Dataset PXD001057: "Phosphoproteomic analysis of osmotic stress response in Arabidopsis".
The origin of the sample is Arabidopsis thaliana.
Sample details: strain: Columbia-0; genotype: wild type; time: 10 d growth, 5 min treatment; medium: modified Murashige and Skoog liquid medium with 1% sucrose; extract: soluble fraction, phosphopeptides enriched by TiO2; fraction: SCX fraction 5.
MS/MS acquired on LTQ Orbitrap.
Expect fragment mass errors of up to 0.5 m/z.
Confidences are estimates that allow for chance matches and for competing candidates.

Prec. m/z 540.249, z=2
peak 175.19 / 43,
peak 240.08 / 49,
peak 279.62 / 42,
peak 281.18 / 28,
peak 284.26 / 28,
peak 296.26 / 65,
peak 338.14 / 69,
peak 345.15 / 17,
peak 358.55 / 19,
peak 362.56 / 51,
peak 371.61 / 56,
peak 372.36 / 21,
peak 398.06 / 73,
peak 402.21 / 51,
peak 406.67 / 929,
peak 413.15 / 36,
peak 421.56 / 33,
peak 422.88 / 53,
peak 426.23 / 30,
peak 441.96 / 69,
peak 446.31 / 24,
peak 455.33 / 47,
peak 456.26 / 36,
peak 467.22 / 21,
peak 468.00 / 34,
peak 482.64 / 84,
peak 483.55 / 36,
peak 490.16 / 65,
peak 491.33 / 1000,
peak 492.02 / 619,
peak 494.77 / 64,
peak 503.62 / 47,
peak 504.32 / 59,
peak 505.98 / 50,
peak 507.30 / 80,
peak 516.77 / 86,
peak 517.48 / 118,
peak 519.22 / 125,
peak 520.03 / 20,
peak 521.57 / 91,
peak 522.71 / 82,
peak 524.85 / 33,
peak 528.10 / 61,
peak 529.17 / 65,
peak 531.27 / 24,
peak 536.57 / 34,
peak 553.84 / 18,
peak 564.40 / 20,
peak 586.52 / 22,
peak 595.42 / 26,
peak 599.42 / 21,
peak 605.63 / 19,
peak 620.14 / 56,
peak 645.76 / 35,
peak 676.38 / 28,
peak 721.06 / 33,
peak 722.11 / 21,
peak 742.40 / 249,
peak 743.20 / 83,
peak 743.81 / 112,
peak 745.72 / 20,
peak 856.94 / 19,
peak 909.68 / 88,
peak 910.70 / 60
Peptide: VAS[Phospho]PENGAVR
Match probability: 99%
Other candidates: nothing close
Intensity explained: 43% | Backbone bonds with an ion: 4 of 9 | Protein match: Serine/arginine-rich splicing factor RS41 (RS41, P92966) | Location: 252-261 | Organism: Arabidopsis thaliana
Fragment assignments: 175.19 (y1); 338.14 (b3); 406.67 (y8-H3PO4++); 491.33 (parent-H3PO4++); 564.40 (b5); 742.40 (y7); 909.68 (y8); 910.70 (y8 13C)